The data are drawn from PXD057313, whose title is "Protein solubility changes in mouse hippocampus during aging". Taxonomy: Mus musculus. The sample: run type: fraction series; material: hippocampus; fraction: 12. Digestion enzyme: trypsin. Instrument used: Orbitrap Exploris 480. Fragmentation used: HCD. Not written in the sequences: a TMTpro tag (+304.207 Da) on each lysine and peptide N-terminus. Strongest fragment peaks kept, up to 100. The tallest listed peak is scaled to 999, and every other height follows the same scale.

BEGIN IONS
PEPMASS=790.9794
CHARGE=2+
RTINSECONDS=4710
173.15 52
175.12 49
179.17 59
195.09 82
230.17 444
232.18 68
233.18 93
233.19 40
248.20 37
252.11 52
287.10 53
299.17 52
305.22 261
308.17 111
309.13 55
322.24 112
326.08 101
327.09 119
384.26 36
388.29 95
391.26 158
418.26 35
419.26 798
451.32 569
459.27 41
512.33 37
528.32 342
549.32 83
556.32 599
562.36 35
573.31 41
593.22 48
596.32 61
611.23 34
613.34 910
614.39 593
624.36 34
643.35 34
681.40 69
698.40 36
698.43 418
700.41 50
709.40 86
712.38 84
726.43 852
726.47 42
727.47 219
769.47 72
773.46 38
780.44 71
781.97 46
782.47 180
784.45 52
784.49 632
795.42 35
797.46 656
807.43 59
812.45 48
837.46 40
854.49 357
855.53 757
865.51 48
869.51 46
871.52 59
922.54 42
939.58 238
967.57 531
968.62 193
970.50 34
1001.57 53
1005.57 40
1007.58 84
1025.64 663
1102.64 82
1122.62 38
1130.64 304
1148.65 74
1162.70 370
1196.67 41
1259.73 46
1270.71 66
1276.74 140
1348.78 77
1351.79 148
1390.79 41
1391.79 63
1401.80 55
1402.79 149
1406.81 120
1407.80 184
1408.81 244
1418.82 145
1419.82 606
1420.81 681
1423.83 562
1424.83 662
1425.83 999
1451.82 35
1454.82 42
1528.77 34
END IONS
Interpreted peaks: y1 +K at 451.32 | y2 +Y at 614.39 | y3 +L at 727.47 | y4 +G at 784.49 | y5 +A at 855.53 | y6 +I at 968.62 | y7 +G at 1025.64 | y8 +H at 1162.70 | b1 +N at 419.26 | b2 +H at 556.32 | b3 +G at 613.34 | b4 +I at 726.43 | b5 +A at 797.46 | b6 +G at 854.49 | b7 +L at 967.57 | b8 +Y at 1130.64 | b3-NH3 at 596.32 | b4-NH3 at 709.40 | b5-NH3 at 780.44 | b6-NH3 at 837.46 | a1 at 391.26 | a2 at 528.32 | a4 at 698.43 | a5 at 769.47 | a7 at 939.58 | a8 at 1102.64 | precursor-H2O++ at 781.97 | precursor-NH3++ at 782.47 | int(HG) at 195.09 | int(GIAG) at 299.17 | int(HGI) at 308.17 | whole tag at 305.22
Top candidate: NHGIAGLYK - 0.99
Modified residues: only the fixed ones; Precursor mass error: +7.0 ppm; Explained intensity: 58%; Bonds covered: 8 of 8; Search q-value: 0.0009; Organism: Mus musculus; Neutral mass: 1579.944 Da; Order not fixed by the main ion series: none